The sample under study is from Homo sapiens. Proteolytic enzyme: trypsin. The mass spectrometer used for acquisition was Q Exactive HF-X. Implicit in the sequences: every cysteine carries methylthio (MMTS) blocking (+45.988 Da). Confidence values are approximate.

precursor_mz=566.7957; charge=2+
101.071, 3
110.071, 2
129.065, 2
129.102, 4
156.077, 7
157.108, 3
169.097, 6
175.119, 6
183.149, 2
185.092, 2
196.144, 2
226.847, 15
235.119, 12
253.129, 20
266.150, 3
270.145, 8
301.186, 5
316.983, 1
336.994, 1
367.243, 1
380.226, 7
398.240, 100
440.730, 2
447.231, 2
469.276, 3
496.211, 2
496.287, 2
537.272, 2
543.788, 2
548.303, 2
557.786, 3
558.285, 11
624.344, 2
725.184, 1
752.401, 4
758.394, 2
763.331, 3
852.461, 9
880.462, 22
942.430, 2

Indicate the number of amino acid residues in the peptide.
Its length is 9 residues.

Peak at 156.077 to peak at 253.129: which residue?
The step is 97.052; proline (P) has residue mass 97.053 and matches it.

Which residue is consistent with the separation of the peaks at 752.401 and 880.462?
gap=128.061; residue=glutamine (Q); residue mass=128.059

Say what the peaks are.
- y1 +H, 156.077
- y2 +P, 253.129
- b3 +RPL, 367.243
- b4 +E, 496.287
- b5 +Q, 624.344
- b6 +Q, 752.401
- b7 +Q, 880.462
- b7++, 440.730
- y2-H2O, 235.119
- a7, 852.461
- precursor-H2O++, 557.786
- precursor-NH3++, 558.285
- imm Q, 101.071
- imm H, 110.071

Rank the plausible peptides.
RPLEQQQPH [very strong]

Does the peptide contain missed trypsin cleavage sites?
Zero.

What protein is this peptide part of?
LIM and SH3 domain protein 1 (LASP1, Q14847), residues 154 to 162.

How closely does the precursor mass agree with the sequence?
The m/z should be 566.7965 in theory, so the error is -1.5 ppm.

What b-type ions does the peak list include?
b3, b4, b5, b6 and b7.